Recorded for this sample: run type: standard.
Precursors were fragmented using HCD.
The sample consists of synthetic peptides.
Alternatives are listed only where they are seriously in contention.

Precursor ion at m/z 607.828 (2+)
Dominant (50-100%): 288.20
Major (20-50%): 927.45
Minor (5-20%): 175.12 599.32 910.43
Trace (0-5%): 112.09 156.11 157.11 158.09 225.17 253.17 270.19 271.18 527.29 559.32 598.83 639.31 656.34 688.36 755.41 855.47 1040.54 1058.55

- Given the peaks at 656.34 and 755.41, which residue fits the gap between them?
  Delta = 99.07; match: valine (V) (residue mass 99.07).

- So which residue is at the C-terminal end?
  Arginine, R.

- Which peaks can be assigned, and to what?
  175.12: y1; 288.20: y2; 559.32: y5; 688.36: y6; 1058.55: y9; 270.19: b2; 527.29: b4; 656.34: b5; 755.41: b6; 927.45: b8; 1040.54: b9; 157.11: y1-H2O; 158.09: y1-NH3; 271.18: y2-NH3; 253.17: b2-NH3; 639.31: b5-NH3; 910.43: b8-NH3; 598.83: parent-H2O^2; 599.32: parent-NH3^2; 112.09: immonium R-NH3

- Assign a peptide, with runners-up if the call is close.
  #1 RLQEEVGDLR (prob. 99%)

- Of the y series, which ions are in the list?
  y1, y2, y5, y6 and y9.

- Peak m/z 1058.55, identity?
  At m/z 1058.55 the ion is y9, which denotes the last 9 residues (LQEEVGDLR), charge 1+.